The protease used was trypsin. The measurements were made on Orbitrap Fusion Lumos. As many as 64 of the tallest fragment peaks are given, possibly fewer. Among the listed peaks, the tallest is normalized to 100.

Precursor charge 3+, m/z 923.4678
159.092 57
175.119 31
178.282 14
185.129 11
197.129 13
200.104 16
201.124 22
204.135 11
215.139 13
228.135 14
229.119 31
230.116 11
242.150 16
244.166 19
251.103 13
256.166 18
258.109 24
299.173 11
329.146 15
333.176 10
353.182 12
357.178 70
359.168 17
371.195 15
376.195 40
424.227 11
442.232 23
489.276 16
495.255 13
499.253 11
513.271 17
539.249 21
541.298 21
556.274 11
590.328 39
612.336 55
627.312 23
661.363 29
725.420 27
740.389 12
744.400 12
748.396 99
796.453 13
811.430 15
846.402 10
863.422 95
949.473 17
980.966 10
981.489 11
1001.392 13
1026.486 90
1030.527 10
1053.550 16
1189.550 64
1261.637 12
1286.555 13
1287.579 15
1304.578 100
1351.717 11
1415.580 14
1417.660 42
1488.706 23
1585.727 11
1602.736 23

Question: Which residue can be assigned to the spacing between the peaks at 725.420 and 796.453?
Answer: Here the gap is 71.033, a match for alanine (A) with its residue mass of 71.037.

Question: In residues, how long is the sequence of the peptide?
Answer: A total of 25 residues.

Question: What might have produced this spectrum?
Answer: VEQIAAIAQELNALDYYDSATINSR (0.99)

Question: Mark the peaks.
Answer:
m/z 175.119: y1
m/z 376.195: y3
m/z 489.276: y4
m/z 590.328: y5
m/z 661.363: y6
m/z 748.396: y7
m/z 863.422: y8
m/z 1026.486: y9
m/z 1189.550: y10
m/z 1304.578: y11
m/z 1417.660: y12
m/z 1488.706: y13
m/z 1602.736: y14
m/z 229.119: b2
m/z 357.178: b3
m/z 541.298: b5
m/z 612.336: b6
m/z 725.420: b7
m/z 796.453: b8
m/z 1053.550: b10
m/z 1351.717: b13
m/z 359.168: y3-NH3
m/z 846.402: y8-NH3
m/z 1286.555: y11-H2O
m/z 1585.727: y14-NH3
m/z 1261.637: y23-H2O^2
m/z 201.124: a2
m/z 185.129: internal IA
m/z 197.129: internal TI-H2O
m/z 200.104: internal AQ
m/z 215.139: internal TI
m/z 228.135: internal LN
m/z 230.116: internal EQ-CO
m/z 242.150: internal QI
m/z 256.166: internal IAA
m/z 258.109: internal EQ
m/z 299.173: internal LNA
m/z 329.146: internal AQE
m/z 353.182: internal EQI-H2O
m/z 371.195: internal EQI
m/z 442.232: internal EQIA

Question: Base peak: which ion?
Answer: You are looking at y11 at m/z 1304.578, which corresponds to the last 11 residues (DYYDSATINSR), charge 1+.

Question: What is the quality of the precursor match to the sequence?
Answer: Calculation gives m/z 923.4628, hence an error of +5.5 ppm.